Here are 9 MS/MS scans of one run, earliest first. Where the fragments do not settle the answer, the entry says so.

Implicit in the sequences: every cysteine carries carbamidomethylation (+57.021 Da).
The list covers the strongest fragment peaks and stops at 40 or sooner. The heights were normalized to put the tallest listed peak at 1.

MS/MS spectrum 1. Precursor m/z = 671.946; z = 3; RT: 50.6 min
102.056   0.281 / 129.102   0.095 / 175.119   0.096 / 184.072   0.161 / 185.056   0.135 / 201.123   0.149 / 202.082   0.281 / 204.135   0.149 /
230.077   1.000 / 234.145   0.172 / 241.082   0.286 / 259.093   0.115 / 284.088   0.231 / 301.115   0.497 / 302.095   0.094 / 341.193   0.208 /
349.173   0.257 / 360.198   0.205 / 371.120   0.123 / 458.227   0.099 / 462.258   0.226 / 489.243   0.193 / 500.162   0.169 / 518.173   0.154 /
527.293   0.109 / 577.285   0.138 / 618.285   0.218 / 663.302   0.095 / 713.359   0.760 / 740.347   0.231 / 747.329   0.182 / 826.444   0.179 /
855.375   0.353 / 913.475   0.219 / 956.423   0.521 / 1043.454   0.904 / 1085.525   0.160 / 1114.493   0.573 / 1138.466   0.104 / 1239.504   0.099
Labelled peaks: 102.06 = E immonium; 618.29 = y5; 360.20 = y3; 489.24 = y4; 747.33 = y6; 201.12 = a2; 1138.47 = b10; 175.12 = y1
Hits:
- DLVHAQEDDDEEEEGQR 90%

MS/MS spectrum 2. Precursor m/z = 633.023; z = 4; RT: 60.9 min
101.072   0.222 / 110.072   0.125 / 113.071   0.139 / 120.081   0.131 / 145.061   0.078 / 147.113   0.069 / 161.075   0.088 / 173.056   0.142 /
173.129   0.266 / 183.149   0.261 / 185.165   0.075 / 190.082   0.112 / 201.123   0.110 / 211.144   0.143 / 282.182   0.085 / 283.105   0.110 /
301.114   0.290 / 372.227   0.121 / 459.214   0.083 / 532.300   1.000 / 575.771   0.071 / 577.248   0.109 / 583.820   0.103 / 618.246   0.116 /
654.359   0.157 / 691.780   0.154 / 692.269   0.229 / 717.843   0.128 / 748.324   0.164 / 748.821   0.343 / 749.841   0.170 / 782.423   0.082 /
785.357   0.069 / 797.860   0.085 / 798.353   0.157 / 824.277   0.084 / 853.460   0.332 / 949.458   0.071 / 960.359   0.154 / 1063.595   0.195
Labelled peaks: 749.84 = y14(2+); 960.36 = b11; 120.08 = F immonium; 717.84 = y14-CH4SO(2+); 110.07 = H immonium; 161.08 = a2; 459.21 = y3; 575.77 = y10(2+); 785.36 = y15(2+)
Hits:
- GMGGHGYGAGDAGSGFHGGGHFVHM[Oxidation]R 60%

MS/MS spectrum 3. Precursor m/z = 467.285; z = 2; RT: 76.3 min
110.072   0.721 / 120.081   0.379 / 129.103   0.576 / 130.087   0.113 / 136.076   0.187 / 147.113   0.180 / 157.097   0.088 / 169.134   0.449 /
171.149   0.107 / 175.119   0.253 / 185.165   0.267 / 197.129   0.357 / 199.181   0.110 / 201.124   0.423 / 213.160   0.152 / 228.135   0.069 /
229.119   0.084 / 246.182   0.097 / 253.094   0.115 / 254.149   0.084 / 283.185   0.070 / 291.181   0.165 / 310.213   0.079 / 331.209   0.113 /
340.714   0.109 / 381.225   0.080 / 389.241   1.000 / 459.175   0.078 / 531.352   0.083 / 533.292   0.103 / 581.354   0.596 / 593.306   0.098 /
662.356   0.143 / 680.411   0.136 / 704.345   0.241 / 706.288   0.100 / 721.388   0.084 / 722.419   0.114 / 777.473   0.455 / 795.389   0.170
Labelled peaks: 389.24 = y7(2+); 110.07 = H immonium; 581.35 = y5; 129.10 = a2; 777.47 = y7; 169.13 = internal VP-CO; 197.13 = internal VP; 185.17 = internal VL-CO; 175.12 = y1; 291.18 = y5(2+); 213.16 = internal VL; 331.21 = y3; 340.71 = y6(2+); 157.10 = b2; 254.15 = b3; 310.21 = internal PVL
Hits:
- GVPVLHVGR 99%

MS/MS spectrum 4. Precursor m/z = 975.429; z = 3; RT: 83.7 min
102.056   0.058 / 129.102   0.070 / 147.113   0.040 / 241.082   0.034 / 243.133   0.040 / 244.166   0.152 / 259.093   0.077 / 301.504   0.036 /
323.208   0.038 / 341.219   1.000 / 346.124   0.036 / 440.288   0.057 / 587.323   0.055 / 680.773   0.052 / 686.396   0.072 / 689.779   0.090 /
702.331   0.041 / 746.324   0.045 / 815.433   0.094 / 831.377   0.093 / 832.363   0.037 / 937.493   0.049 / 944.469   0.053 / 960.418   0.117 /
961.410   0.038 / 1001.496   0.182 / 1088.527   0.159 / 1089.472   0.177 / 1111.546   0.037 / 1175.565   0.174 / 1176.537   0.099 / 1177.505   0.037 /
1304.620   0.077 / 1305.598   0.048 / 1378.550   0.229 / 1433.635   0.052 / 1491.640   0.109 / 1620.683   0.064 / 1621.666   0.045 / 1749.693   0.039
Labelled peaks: 341.22 = y3; 1378.55 = b12; 1001.50 = y9; 1089.47 = b9; 1175.57 = y11; 1088.53 = y10; 244.17 = y2; 960.42 = b8; 1491.64 = b13; 815.43 = y7; 831.38 = b7; 689.78 = b12(2+); 259.09 = internal EE; 1304.62 = y12; 686.40 = y6; 129.10 = y1-H2O; 1620.68 = b14; 102.06 = E immonium; 440.29 = y4; 587.32 = y5; 944.47 = y8; 680.77 = b12-H2O(2+); 1433.64 = y13; 746.32 = b13(2+); 702.33 = b6; 243.13 = internal LE; 147.11 = y1; 323.21 = y3-H2O; 346.12 = internal EES; 241.08 = internal EE-H2O
Hits:
- KVEESEEEESSDLEESSGEEVM[Oxidation]VPPK 99%

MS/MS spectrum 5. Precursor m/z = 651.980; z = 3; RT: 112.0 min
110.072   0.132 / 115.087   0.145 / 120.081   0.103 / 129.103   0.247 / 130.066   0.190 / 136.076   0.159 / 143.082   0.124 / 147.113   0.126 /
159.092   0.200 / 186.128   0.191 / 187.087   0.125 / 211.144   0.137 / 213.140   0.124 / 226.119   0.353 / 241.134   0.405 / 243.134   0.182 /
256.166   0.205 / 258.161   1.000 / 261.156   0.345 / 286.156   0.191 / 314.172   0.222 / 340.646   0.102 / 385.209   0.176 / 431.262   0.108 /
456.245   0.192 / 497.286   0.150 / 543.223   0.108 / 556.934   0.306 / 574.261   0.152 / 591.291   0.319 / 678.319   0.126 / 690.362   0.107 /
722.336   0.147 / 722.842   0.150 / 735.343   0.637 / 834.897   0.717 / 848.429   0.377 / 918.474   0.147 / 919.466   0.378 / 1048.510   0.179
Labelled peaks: 258.16 = a2; 834.90 = y15(2+); 261.16 = y2; 556.93 = y15(3+); 129.10 = y1-H2O; 159.09 = W immonium; 286.16 = b2; 722.84 = y13(2+) 13C; 918.47 = y8; 722.34 = y13(2+); 110.07 = H immonium; 147.11 = y1; 543.22 = internal PQMAD; 431.26 = y4; 690.36 = y6
Hits:
- WVPQMADHAEVMQGINK 90%

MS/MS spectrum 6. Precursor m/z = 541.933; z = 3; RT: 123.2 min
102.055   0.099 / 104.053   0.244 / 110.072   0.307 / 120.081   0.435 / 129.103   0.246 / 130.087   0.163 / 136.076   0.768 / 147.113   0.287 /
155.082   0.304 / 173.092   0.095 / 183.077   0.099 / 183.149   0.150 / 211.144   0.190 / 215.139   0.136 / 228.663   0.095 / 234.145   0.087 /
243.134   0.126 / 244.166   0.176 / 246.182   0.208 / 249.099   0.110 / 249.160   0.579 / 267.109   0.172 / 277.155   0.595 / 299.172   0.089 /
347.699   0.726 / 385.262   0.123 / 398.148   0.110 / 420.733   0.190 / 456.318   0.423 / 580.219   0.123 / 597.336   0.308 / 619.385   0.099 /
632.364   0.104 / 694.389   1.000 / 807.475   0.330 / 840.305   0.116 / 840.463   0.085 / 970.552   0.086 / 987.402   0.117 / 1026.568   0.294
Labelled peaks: 136.08 = Y immonium; 120.08 = F immonium; 456.32 = y4; 110.07 = H immonium; 1026.57 = y8; 147.11 = y1; 129.10 = y1-H2O; 104.05 = M immonium; 246.18 = y2; 130.09 = y1-NH3; 580.22 = b5-H2O; 987.40 = b8-H2O; 398.15 = internal MEH; 183.08 = b2-H2O; 619.39 = y5; 102.06 = a1; 173.09 = a2; 228.66 = y4(2+)
Hits:
- EAMEHPYFYPIVK 90%

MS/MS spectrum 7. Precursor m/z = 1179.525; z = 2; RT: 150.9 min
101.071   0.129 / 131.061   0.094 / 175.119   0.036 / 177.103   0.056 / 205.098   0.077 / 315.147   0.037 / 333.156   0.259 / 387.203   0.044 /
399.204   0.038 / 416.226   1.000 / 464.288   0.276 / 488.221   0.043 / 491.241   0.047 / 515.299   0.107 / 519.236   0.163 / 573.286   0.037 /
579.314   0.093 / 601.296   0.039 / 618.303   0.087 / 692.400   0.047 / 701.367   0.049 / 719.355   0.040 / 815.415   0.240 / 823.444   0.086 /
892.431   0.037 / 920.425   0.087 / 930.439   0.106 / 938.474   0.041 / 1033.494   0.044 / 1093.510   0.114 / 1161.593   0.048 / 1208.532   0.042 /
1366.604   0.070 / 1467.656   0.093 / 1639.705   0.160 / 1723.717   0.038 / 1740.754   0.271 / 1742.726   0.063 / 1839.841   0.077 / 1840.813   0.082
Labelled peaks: 416.23 = y4; 1740.75 = y16; 333.16 = b3; 815.42 = y7; 519.24 = b4; 1639.71 = y15; 101.07 = Q immonium; 1093.51 = y9; 515.30 = y5; 930.44 = y8; 1467.66 = y13; 920.43 = y17(2+); 618.30 = b5; 205.10 = b2; 1839.84 = y17; 1366.60 = y12; 177.10 = a2; 701.37 = y6; 491.24 = a4; 387.20 = internal WVT; 1208.53 = y10; 719.36 = b6; 1723.72 = y16-NH3; 399.20 = y4-NH3; 315.15 = b3-H2O; 175.12 = y1
Hits:
- GFQWVTGDTGTDYDNWVPSGR 99%

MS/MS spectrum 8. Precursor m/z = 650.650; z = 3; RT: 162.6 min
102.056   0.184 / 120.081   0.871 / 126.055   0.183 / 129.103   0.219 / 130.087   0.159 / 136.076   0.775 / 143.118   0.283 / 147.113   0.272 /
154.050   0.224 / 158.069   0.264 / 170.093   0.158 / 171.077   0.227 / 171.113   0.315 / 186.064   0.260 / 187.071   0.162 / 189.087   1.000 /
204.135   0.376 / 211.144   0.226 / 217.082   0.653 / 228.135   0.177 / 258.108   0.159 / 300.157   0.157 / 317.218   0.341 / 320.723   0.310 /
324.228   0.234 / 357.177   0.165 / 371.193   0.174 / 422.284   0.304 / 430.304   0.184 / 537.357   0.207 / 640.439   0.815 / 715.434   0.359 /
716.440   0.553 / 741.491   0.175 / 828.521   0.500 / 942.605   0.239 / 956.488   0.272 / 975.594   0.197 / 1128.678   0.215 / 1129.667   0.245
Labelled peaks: 120.08 = F immonium; 136.08 = Y immonium; 956.49 = y8; 147.11 = y1; 129.10 = y1-H2O; 102.06 = E immonium; 130.09 = y1-NH3
Hits:
- NMLTEELYGNTFQVYK 60%
- GISEDMEIKWDSEILGK 20%

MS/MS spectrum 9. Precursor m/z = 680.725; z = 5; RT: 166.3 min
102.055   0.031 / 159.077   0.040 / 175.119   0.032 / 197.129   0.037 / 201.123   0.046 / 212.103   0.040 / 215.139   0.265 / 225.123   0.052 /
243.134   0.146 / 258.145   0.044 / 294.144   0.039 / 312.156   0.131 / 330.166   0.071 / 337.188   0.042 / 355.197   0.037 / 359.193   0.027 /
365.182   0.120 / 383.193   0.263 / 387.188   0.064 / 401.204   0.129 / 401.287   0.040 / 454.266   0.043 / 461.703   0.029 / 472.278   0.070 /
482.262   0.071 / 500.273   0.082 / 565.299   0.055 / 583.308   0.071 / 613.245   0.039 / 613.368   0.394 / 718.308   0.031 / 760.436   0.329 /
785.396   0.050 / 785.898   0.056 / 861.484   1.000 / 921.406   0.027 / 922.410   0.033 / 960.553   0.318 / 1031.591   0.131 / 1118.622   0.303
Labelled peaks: 785.90 = y14(2+) 13C; 785.40 = y14(2+); 613.25 = b10(2+); 175.12 = y1; 718.31 = b12(2+); 102.06 = E immonium
Hits:
- HSTVHMDEQCPLLAPNPGVAAIHDYADWVR 60%
Further peaks fit a co-eluting peptide: ELSAVTFPDIIR, 2+, precursor 680.88. Ions: 243.13 = b2; 330.17 = b3; 401.20 = b4; 401.29 = y3; 500.27 = b5; 613.37 = y5; 760.44 = y6; 861.48 = y7; 960.55 = y8; 1031.59 = y9; 1118.62 = y10

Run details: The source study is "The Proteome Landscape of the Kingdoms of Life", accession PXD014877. Recorded for this sample: organism: Gallus gallus; fraction: high-pH fraction 7. Digestion protease: trypsin. Acquired on Q Exactive with HCD.